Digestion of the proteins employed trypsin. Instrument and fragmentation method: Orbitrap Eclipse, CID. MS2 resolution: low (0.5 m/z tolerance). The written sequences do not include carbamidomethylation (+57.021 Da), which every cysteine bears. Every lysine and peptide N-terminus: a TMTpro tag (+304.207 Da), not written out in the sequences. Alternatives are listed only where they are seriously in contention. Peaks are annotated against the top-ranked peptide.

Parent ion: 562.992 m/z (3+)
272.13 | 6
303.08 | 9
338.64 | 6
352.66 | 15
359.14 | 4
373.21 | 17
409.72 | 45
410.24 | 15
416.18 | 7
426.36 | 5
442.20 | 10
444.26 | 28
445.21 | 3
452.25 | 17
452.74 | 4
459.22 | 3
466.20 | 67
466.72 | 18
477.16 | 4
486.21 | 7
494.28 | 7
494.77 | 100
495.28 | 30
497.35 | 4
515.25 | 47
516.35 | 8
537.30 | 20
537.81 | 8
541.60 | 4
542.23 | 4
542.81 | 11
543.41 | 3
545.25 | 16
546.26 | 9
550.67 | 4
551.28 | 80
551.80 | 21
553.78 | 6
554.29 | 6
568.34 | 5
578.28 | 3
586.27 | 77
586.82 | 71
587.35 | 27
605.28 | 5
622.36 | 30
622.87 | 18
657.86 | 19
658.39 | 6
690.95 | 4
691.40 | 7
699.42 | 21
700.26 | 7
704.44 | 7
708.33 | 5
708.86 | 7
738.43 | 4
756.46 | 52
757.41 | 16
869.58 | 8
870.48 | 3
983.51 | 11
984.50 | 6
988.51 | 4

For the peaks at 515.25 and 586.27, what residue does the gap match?
The step is 71.02; alanine (A) has residue mass 71.04 and matches it.

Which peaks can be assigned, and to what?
{"272.13": "y2+ +PR", "373.21": "y3+ +T", "444.26": "y4+ +A", "515.25": "y5+ +A", "586.27": "y6+ +A", "699.42": "y7+ +I", "756.46": "y8+ +G", "869.58": "y9+ +L", "983.51": "y10+ +N", "442.20": "b1+ +H", "605.28": "b2+ +Y", "303.08": "b2++", "704.44": "b3+ +V", "352.66": "b3++", "409.72": "b4++ +N", "466.20": "b5++ +L", "988.51": "b6+ +G", "494.77": "b6++", "551.28": "b7++ +I", "586.82": "b8++ +A", "622.36": "b9++ +A", "657.86": "b10++ +A", "497.35": "y5-H2O+", "568.34": "y6-H2O+", "738.43": "y8-H2O+", "542.81": "b7-NH3++ or b7-H2O++", "445.21": "y4+ iso1", "516.35": "y5+ iso1", "700.26": "y7+ iso1", "757.41": "y8+ iso1", "870.48": "y9+ iso1", "984.50": "y10+ iso1"}

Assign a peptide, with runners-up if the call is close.
HYVNLGIAAATPR - confident, 99%

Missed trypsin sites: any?
Missed cleavages: none.

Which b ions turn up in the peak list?
b1, b2, b3, b4, b5, b6, b7, b8, b9 and b10.

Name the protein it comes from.
Dihydrolipoamide acetyltransferase component of pyruvate dehydrogenase complex (J4032_00505, A0ABY3WCD5), residues 334 to 346; it is shared, with other genes numbering 1.

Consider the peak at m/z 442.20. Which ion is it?
m/z 442.20, ion b1+, the first residue (H), charge 1+.